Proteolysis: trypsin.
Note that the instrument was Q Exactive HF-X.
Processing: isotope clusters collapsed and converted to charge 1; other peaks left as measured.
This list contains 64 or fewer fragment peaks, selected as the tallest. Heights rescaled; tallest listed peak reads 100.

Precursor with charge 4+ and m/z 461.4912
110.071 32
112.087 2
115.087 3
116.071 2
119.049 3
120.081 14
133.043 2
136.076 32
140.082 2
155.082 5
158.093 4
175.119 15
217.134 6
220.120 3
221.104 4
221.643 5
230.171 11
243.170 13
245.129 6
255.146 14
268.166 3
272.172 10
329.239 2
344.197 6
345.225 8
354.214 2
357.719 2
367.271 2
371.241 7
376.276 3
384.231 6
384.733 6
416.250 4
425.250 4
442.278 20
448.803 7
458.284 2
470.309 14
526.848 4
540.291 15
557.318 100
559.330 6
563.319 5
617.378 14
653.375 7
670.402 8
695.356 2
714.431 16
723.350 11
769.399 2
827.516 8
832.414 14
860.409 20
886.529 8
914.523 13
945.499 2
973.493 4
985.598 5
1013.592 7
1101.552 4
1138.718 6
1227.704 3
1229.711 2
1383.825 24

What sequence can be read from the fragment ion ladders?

The precursor, m/z 461.4912 with charge state 4+, has neutral mass 1841.936 Da.

The y ladder begins at 19.018 (water plus a proton) and is read from the C-terminus:
y1 175.119: +156.101 = R
y3 345.225: +170.106 = a gap (could be A + V, or G + L/I, in either order)
y4 442.278: +97.053 = P
What is left from the last y ion to MH+: 1400.66 = an unassigned stretch

b series | from N-terminus | start H+ (1.007):
b1 416.250: +415.243 = W with the terminal +229.16
b2 563.319: +147.069 = F
b3 723.350: +160.031 = C(+57.02)
b4 860.409: +137.059 = H
b5 973.493: +113.084 = L/I
b6 1101.552: +128.059 = Q

From b 1101.552, y 442.278 and the neutral mass: 300.12 = a gap (could be H + Y, or N + W, in either order)

What the steps support is [+229.1629]-WFC[+57.0215]HLQ<gap 300.12>P<gap 170.106>R; they leave the rest open. I and L are not distinguished.

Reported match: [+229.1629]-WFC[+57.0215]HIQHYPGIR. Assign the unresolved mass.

300.12 = HY (calculated 300.122)
170.106 = GI (calculated 170.106)
Its calculated mass is 1841.935 Da, and the precursor gives 1841.936.

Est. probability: 99%
Explained peaks: 110.071 (imm(H)) | 112.087 (imm(R-NH3)) | 120.081 (imm(F)) | 133.043 (imm(C(cam))) | 136.076 (imm(Y)) | 158.093 (y(1)-NH3) | 175.119 (y(1)) | 221.643 (y(4)++) | 230.171 (whole tag) | 268.166 (internal PGI) | 345.225 (y(3)) | 416.250 (b(1)) | 425.250 (y(4)-NH3) | 442.278 (y(4)) | 563.319 (b(2)) | 695.356 (a(3)) | 723.350 (b(3)) | 832.414 (a(4)) | 860.409 (b(4)) | 945.499 (a(5)) | 973.493 (b(5)) | 1101.552 (b(6))